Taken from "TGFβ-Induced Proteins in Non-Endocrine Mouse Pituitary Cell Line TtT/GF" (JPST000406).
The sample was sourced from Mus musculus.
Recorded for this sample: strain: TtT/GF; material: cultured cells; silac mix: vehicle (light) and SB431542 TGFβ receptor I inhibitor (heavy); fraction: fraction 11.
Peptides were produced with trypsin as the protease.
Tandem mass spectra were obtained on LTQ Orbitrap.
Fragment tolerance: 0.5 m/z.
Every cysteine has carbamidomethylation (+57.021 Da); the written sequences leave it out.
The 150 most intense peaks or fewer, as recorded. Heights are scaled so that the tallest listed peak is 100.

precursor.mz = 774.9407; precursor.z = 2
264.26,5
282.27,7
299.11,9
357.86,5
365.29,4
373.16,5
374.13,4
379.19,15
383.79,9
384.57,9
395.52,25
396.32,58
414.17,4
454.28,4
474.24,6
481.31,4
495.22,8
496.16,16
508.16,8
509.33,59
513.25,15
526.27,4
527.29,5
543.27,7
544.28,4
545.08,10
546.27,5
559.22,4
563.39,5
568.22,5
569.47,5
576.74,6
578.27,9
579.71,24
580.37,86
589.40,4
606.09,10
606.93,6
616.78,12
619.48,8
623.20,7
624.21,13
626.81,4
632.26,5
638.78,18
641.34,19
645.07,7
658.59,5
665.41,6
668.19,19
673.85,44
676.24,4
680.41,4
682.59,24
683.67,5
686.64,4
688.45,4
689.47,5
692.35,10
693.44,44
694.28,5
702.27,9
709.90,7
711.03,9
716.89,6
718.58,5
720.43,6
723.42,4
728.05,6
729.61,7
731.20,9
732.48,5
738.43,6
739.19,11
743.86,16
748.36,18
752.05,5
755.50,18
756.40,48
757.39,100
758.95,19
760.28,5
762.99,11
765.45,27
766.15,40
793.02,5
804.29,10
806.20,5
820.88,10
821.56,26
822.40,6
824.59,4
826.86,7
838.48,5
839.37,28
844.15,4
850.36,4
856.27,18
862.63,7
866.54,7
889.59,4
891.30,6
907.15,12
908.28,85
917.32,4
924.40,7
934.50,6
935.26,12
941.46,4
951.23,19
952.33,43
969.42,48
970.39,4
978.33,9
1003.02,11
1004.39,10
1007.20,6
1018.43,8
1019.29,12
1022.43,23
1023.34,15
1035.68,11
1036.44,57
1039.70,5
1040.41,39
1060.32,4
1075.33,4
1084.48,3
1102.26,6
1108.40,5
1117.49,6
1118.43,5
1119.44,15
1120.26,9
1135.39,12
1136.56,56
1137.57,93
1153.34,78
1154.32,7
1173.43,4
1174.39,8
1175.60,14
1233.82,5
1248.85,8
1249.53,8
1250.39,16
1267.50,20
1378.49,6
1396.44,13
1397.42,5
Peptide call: not identified